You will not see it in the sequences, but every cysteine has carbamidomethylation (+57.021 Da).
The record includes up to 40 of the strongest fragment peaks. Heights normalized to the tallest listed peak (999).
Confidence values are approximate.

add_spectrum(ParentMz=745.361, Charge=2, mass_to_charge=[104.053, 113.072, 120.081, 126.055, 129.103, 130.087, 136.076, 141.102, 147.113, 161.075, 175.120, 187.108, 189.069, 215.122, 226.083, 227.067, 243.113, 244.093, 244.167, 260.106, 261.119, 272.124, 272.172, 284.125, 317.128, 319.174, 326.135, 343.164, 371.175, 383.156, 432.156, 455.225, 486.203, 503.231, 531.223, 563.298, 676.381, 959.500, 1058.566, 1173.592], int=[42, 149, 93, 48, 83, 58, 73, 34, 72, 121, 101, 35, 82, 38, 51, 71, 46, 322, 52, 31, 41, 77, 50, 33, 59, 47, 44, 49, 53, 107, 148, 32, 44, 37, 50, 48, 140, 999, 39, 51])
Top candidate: GMQDVPADILMGSR
Confidence: confident
Elemental formula: C61H104N18O21S2
Intensity explained: 64%
Cleavages seen: 8 of 13
From protein: dolichyl-phosphate-mannose--protein mannosyltransferase (SMACR_06805, A0A8S8ZM15)
Protein's organism: Sordaria macrospora
Neutral mass: 1488.707 Da
Order taken from the database: G1-M2, P6-D8, L10-M11, G12-S13
Peak annotations: {"M immonium": 104.053, "a2": 161.075, "y1": 175.120, "b2": 189.069, "internal QD": 244.093, "internal MQ": 260.106, "internal PAD": 284.125, "b3": 317.128, "y3": 319.174, "internal QDV": 343.164, "b4": 432.156, "a5": 503.231, "b5": 531.223, "y5": 563.298, "y6": 676.381, "y9": 959.500, "y10": 1058.566, "y11": 1173.592}

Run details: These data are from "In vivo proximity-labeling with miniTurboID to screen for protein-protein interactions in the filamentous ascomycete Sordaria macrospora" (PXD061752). The sample was obtained from Sordaria macrospora. Recorded for this sample: material: mycelium, biotin affinity-enriched proteins; medium: Biomalt maize medium. Cleaved with trypsin. Measurements were performed with Q Exactive HF as the instrument. The peak lists were processed by MaxQuant, which moves fragments of known charge to their 1+ m/z.